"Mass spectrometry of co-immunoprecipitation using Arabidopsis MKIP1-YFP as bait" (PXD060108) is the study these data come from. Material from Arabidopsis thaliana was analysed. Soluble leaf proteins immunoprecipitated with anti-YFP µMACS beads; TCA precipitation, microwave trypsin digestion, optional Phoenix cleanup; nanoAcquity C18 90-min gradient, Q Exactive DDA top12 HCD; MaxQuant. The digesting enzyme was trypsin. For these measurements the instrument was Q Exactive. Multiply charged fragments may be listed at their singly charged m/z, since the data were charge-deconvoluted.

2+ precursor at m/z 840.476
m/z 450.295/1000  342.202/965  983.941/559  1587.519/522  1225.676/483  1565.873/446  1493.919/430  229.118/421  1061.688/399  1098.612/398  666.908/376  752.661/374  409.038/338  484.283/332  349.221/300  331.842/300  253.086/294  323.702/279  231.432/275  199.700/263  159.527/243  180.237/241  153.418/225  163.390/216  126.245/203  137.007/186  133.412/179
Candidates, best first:
1. IDLIQIIIYM[+15.9949]GFPK (possible, 60%)
2. other (possible, 40%)
Peaks accounted for: 229.118 is b2, 342.202 is b3, 1225.676 is y10